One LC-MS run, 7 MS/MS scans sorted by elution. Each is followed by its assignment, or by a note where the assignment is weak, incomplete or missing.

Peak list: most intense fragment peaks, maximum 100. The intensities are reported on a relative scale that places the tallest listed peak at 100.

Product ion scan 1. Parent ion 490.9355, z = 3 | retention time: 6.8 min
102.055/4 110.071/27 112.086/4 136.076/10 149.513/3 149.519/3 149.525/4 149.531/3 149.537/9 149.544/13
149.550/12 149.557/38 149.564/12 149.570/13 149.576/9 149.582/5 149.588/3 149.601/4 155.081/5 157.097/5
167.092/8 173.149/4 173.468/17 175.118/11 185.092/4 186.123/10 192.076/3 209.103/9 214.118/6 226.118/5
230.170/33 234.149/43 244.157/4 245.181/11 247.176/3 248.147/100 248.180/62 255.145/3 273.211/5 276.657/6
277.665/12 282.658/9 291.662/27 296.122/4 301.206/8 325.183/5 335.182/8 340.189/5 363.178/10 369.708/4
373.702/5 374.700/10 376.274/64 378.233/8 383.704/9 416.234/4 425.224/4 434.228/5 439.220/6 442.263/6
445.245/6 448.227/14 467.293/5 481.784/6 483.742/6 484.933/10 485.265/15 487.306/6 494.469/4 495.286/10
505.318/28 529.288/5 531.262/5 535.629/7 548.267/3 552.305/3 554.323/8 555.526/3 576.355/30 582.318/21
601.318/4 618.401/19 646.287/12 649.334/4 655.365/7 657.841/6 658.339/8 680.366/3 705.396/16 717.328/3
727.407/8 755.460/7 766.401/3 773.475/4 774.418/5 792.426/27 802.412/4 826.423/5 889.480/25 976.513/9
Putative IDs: {"(tmt)-AH(cam)SPSEAEK(tmt)": "good"}
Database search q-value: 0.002 | Protein: PH domain-containing protein (CTHT_0043960, G0S8Z2) | Position in protein: 455-463 | Neutral mass: 1469.785 Da
Annotation: 248.147 b2++ | 376.274 y1 | 230.170 intact tag | 576.355 y3 | 505.318 y2 | 110.071 immonium H | 291.662 b3++ | 792.426 y5 | 889.480 y6 | 582.318 b3 | 705.396 y4 | 485.265 precursor-H2O+++ isotope | 448.227 b6++ | 495.286 b2 | 484.933 precursor-H2O+++ | 374.700 b5-H2O++ | 282.658 b3-H2O++ | 976.513 y7 | 383.704 b5++ | 301.206 b1 | 554.323 a3 | 445.245 y6++ | 483.742 b7++ | 439.220 b6-H2O++ | 487.306 y2-H2O | 340.189 b4++ | 157.097 int. SP-CO | 467.293 a2 | 774.418 y5-H2O | 273.211 a1 | 185.092 int. SP | 102.055 immonium E | 244.157 y2-H2O++ | 548.267 b8++ | 766.401 b5

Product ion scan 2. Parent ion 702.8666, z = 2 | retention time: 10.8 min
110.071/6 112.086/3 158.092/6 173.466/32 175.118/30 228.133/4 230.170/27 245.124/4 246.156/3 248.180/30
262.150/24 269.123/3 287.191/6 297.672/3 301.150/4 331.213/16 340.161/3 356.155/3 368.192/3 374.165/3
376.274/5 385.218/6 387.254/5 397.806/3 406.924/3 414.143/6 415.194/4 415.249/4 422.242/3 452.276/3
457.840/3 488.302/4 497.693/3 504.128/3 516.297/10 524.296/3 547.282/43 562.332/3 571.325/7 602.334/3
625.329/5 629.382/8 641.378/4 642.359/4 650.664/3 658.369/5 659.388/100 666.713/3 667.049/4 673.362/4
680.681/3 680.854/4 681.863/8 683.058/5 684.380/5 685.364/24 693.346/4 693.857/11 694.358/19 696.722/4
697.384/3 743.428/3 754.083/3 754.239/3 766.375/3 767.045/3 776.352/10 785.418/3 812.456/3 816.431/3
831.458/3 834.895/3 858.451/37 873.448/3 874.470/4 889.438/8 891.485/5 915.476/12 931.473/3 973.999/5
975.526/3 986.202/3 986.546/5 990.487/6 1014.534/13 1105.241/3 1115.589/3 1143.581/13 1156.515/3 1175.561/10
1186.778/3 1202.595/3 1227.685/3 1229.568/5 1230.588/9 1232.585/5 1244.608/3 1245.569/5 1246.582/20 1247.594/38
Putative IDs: {"(tmt)-GQTLGGDGVESR": "firm"}
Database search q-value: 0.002 | Protein: UBX domain-containing protein (CTHT_0069140, G0SH90) | Position in protein: 146-157 | Neutral mass: 1403.719 Da
Annotation: 547.282 y5 | 858.451 b7 | 175.118 y1 | 230.170 intact tag | 262.150 y2 | 694.358 precursor-NH3++ | 1143.581 b10 | 1014.534 b9 | 915.476 b8 | 693.857 precursor-H2O++ | 516.297 b3 | 776.352 y8 | 629.382 b4 | 889.438 y9 | 158.092 y1-NH3 | 287.191 b1 | 990.487 y10 | 986.546 a9 | 387.254 a2 | 228.133 int. LGG | 415.249 b2 | 488.302 a3 | 245.124 y2-NH3 | 112.086 immonium R-NH3 | 374.165 y3-NH3 | 1115.589 a10 | 743.428 b6

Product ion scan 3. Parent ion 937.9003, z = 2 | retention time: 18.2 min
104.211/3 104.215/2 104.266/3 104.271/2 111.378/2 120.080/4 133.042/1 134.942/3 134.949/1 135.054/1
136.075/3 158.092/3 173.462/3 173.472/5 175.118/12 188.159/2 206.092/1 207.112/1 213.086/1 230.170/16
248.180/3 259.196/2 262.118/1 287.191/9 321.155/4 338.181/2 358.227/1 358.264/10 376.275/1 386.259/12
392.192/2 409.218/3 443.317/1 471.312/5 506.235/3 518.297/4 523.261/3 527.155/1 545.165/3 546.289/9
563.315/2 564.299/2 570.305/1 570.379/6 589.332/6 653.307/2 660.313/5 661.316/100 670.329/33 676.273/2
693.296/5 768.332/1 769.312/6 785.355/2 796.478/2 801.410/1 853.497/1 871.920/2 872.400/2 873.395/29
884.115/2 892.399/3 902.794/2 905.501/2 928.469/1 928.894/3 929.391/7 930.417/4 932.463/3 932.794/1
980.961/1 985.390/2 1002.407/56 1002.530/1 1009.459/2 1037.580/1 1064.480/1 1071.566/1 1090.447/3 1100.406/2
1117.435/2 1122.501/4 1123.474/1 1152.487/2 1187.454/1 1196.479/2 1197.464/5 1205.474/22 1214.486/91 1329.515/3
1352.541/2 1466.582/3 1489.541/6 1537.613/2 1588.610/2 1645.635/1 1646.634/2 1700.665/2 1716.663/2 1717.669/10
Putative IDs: {"(tmt)-GVC(cam)DPDGC(cam)DFNAYR": "firm"}
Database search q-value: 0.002 | Protein: Glucanase (CTHT_0031000, G0S477) | Position in protein: 273-286 | Neutral mass: 1873.786 Da
Annotation: 661.316 b4 | 1214.486 y10 | 1002.407 y8 | 670.329 y5 | 873.395 b6 | 1205.474 b9 | 230.170 intact tag | 386.259 b2 | 175.118 y1 | 358.264 a2 | 546.289 b3 | 287.191 b1 | 929.391 precursor-NH3++ | 1489.541 y12 | 1197.464 y10-NH3 | 321.155 y2-NH3 | 930.417 b7 | 120.080 immonium F | 518.297 a3 | 928.894 precursor-H2O++ | 136.075 immonium Y | 1466.582 b11 | 1090.447 b8 | 409.218 y3 | 523.261 y4 | 545.165 int. PDGC(cam)D | 506.235 y4-NH3 | 158.092 y1-NH3 | 1329.515 y11 | 1588.610 y13 | 338.181 y2 | 1117.435 y9 | 1196.479 y10-H2O | 785.355 y6 | 1100.406 y9-NH3 | 1352.541 b10 | 259.196 a1 | 1537.613 b12 | 392.192 y3-NH3 | 653.307 y5-NH3 | 985.390 y8-NH3 | 262.118 int. FN | 213.086 int. DP | 1187.454 b9-H2O | 133.042 immonium C(cam) | 768.332 y6-NH3

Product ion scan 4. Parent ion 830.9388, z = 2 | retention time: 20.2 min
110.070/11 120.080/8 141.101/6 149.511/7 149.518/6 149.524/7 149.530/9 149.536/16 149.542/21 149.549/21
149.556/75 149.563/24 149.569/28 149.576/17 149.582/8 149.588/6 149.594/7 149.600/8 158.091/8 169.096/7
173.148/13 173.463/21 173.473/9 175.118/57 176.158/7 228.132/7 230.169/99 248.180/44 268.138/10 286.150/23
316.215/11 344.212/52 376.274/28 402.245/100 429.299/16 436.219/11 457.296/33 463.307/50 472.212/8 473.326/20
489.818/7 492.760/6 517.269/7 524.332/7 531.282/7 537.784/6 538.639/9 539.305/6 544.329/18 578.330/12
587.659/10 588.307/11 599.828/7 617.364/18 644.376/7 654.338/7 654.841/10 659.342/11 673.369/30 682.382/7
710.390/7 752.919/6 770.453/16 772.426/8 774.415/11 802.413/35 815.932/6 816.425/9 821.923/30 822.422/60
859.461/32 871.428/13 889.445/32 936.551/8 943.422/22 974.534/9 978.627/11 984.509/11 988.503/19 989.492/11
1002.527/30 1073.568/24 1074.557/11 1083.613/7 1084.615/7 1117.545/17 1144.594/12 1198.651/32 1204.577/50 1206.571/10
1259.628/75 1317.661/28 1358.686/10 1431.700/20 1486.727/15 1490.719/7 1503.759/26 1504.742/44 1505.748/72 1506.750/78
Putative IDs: {"(tmt)-NLSEESLAAN(deam)VQR": "firm"}
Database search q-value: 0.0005 | Protein: 60S ribosomal protein L13 (CTHT_0045000, G0S992) | Position in protein: 103-115 | Neutral mass: 1659.863 Da
Annotation: 402.245 y3 | 230.169 intact tag | 1259.628 b10 | 822.422 precursor-NH3++ | 175.118 y1 | 344.212 b1 | 1204.577 y11 | 802.413 b5 | 457.296 b2 | 859.461 y8 | 889.445 b6 | 1002.527 b7 | 673.369 b4 | 1317.661 y12 | 1073.568 b8 | 286.150 y2-NH3 | 988.503 y9 | 544.329 b3 | 1117.545 y10 | 429.299 a2 | 871.428 b6-H2O | 1144.594 b9 | 659.342 y6 | 316.215 a1 | 984.509 b7-H2O | 588.307 y5 | 774.415 a5 | 1358.686 b11 | 974.534 a7 | 772.426 y7 | 158.091 y1-NH3 | 228.132 int. VQ | 517.269 y4

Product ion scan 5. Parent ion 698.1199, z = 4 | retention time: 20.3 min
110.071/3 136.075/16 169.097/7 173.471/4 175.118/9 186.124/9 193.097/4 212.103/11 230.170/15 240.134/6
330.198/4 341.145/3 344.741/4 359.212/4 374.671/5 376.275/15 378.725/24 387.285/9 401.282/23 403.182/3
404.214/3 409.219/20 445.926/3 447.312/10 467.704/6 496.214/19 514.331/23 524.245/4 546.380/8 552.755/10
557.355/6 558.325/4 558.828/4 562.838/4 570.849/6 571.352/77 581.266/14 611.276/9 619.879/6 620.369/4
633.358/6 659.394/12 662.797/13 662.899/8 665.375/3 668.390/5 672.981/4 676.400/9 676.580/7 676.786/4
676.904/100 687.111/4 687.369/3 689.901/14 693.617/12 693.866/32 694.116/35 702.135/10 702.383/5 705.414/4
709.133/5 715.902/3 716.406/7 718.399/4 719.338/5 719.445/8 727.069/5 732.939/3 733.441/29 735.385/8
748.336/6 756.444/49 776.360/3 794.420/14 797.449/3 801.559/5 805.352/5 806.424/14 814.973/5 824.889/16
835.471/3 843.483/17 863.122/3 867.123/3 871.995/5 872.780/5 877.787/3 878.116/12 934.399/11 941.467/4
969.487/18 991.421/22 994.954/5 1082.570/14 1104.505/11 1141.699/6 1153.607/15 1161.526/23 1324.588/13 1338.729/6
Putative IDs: {"(tmt)-TK(tmt)LPENPNLYGLGEH(cam)SDSFR": "tentative", "(tmt)-TK(tmt)LPENPNLYGLGE(cam)HSDSFR": "speculative"}
Neutral mass: 2788.450 Da
Annotation (first sequence): 676.904 b8++ | 571.352 b6++ | 694.116 precursor-NH3++++ isotope | 693.866 precursor-NH3++++ | 733.441 b9++ | 401.282 b3++ | 1161.526 y10 | 514.331 b5++ | 991.421 y8 | 409.219 y3 | 496.214 y8++ | 843.483 b11++ | 136.075 immonium Y | 824.889 y14++ | 230.170 intact tag | 581.266 y10++ | 794.420 b17+++ | 1324.588 y11 | 662.797 y11++ | 693.617 precursor-H2O++++ | 212.103 int. NP | 1104.505 y9 | 934.399 y7 | 552.755 y9++ | 175.118 y1 | 611.276 y5 | 1141.699 b6 | 619.879 b7++ | 467.704 y7++ | 719.338 y12++ | 727.069 b15+++ | 668.390 b8-NH3++ | 994.954 y17++ | 801.559 b3 | 805.352 y6 | 814.973 b10++ | 344.741 b2++ | 524.245 y4 | 562.838 b6-NH3++ | 776.360 y13++ | 341.145 int. PEN | 110.071 immonium H | 403.182 y6++

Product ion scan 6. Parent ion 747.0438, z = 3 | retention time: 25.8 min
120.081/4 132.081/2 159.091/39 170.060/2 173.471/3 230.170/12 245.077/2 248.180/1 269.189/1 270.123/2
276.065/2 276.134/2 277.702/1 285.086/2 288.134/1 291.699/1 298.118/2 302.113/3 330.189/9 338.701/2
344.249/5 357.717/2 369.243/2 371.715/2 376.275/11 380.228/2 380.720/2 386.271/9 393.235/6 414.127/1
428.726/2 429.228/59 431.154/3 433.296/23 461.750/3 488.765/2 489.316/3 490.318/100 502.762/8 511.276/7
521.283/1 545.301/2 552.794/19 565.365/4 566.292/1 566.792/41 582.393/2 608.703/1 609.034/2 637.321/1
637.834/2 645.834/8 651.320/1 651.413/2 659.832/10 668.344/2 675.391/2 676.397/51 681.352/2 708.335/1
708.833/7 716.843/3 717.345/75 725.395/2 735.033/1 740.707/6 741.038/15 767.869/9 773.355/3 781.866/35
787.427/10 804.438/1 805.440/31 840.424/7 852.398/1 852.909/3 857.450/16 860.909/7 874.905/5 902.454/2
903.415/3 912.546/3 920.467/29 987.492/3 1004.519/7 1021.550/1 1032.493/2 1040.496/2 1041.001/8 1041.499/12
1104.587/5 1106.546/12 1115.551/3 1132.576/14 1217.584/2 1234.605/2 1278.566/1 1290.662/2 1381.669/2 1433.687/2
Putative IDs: {"(tmt)-RPVC(cam)DFQWDEWGGK(tmt) at M+1": "firm"}
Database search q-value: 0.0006 | Protein: Trehalase (CTHT_0056580, G0SCB0) | Position in protein: 644-657 | Neutral mass: 2238.110 Da (M+1 peak)
Annotation: 490.318 y3 | 717.345 b9++ | 429.228 b5++ | 676.397 y4 | 566.792 b7++ | 159.091 immonium W | 781.866 b10++ | 805.440 y5 | 920.467 y6 | 433.296 y2 | 857.450 b5 | 741.038 precursor-NH3+++ | 1132.576 b7 | 230.170 intact tag | 1106.546 y7 | 376.275 y1 | 787.427 y5-H2O | 659.832 b8++ | 330.189 y4-NH3++ | 386.271 b1 | 502.762 b6++ | 840.424 b5-NH3 | 708.833 b9-NH3++ | 1004.519 b6 | 740.707 precursor-H2O+++ | 1104.587 a7 | 874.905 b11++ | 565.365 b3-NH3 | 120.081 immonium F | 302.113 int. WD | 1115.551 b7-NH3 | 431.154 int. WDE | 773.355 b10-NH3++ | 903.415 b12++ | 987.492 b6-NH3 | 1381.669 y9 | 245.077 int. DE | 1433.687 b9 | 725.395 b4-NH3 | 582.393 b3 | 1234.605 y8 | 276.134 int. FQ | 276.065 int. C(cam)D | 1217.584 y8-NH3 | 902.454 y6-H2O | 371.715 b4++ | 338.701 y4++ | 708.335 b9-H2O++ | 291.699 b3++ | 651.320 b8-NH3++

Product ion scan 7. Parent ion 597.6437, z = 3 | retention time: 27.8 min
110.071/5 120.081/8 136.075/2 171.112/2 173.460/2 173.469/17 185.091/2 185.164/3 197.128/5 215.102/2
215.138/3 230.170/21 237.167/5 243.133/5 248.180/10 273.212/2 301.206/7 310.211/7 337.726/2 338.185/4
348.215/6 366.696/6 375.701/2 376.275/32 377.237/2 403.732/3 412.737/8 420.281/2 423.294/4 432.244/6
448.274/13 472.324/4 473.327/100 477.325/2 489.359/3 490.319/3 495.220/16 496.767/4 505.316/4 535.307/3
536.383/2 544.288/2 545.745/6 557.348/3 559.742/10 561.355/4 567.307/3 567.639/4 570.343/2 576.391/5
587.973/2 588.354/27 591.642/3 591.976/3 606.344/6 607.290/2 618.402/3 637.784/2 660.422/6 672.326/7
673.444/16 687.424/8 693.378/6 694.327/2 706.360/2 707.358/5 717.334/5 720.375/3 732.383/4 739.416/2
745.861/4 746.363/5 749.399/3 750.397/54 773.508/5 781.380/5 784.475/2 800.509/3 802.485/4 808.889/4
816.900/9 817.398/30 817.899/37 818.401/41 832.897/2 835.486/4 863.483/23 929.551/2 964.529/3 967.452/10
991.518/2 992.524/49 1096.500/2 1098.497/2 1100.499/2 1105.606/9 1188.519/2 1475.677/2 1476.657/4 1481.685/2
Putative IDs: no reliable match
Neutral mass: 1789.909 Da

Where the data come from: Derived from Thermochaetoides thermophila. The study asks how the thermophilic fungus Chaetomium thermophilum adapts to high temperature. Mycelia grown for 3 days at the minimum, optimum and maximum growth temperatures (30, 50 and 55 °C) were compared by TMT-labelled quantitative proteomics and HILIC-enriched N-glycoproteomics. enzyme=trypsin. The instrument in this experiment was Q Exactive Plus; ions were fragmented by HCD.